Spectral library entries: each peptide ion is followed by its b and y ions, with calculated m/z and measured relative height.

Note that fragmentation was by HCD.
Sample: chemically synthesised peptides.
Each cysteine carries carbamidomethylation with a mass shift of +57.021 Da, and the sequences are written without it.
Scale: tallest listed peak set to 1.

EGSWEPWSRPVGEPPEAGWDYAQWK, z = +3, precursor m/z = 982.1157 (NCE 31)
147.113/0.218 "y1"
187.071/0.115 "b2"
333.192/0.577 "y2"
460.183/0.077 "b4"
461.251/0.192 "y3"
532.288/0.231 "y4"
589.225/0.077 "b5"
675.809/0.128 "y11(2+)"
695.351/0.449 "y5"
724.336/0.885 "y12(2+)"
749.341/0.269 "b13(2+)"
810.378/0.269 "y6"
996.457/0.077 "y7"
1036.995/0.103 "y18(2+)"
1053.479/0.308 "y8"
1115.490/0.282 "b9"
1124.516/0.256 "y9"
1125.498/0.192 "b20(2+)"
1130.035/0.103 "y19(2+)"
1178.561/1.000 "y20(2+)"
1243.082/0.115 "y21(2+)"
1253.559/0.103 "y10"
1311.612/0.090 "b11"
1350.611/0.295 "y11"
1368.633/0.077 "b12"
1447.664/0.372 "y12"
1497.676/0.539 "b13"
1633.728/0.051 "y14"

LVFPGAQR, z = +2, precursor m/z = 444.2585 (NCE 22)
213.160/0.640 "b2"
264.648/0.320 "y5(2+)"
338.182/0.970 "y6(2+)"
360.228/0.130 "b3"
431.236/0.090 "y4"
528.289/1.000 "y5"
675.357/0.790 "y6"
774.426/0.050 "y7"

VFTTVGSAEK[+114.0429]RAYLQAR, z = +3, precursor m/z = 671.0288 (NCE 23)
247.144/0.210 "b2"
348.192/0.070 "b3"
449.239/0.030 "b4"
548.308/0.030 "b5"
560.323/0.050 "y8(2+)"
660.363/0.060 "y10(2+)"
703.879/0.150 "y11(2+)"
732.389/0.780 "y12(2+)"
781.924/0.270 "y13(2+)"
832.447/0.320 "y14(2+)"
882.971/1.000 "y15(2+)"
883.465/0.670 "b15(2+)"
956.505/0.110 "y16(2+)"

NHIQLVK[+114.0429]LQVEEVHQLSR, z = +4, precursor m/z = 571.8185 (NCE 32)
175.119/0.110 "y1"
247.130/0.050 "b4(2+)"
252.109/0.660 "b2"
262.151/0.170 "y2"
303.672/0.020 "b5(2+)"
320.680/0.330 "y5(2+)"
365.193/0.480 "b3"
366.196/0.080 "y9(3+)"
370.214/0.210 "y6(2+)"
375.235/0.270 "y3"
408.883/0.010 "y10(3+)"
434.735/0.110 "y7(2+)"
446.577/0.010 "y11(3+)"
474.275/0.090 "b7(2+)"
493.252/0.770 "b4"
499.257/0.280 "y8(2+)"
503.294/0.620 "y4"
527.290/0.170 "y12(3+)"
548.791/0.710 "y9(2+)"
560.313/0.090 "y13(3+)"
598.007/0.020 "y14(3+)"
606.336/1.000 "b5"
612.820/0.410 "y10(2+)"
640.353/0.770 "y5"
640.694/0.040 "y15(3+)"
644.380/0.020 "b10(2+)"
669.362/0.610 "y11(2+)"
705.404/0.780 "b6"
739.421/0.250 "y6"
773.423/0.030 "b12(2+)"
790.431/0.280 "y12(2+)"
839.965/0.040 "y13(2+)"
868.464/0.310 "y7"
896.507/0.020 "y14(2+)"
947.542/0.070 "b7"
997.506/0.480 "y8"
1096.575/0.310 "y9"
1224.633/0.100 "y10"
1337.717/0.050 "y11"

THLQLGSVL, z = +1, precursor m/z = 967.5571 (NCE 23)
239.114/0.060 "b2"
352.198/0.090 "b3"
480.257/0.380 "b4"
593.341/0.470 "b5"
616.366/0.200 "y6"
650.362/0.210 "b6"
729.451/0.140 "y7"
737.394/0.320 "b7"
836.462/1.000 "b8"
866.509/0.040 "y8"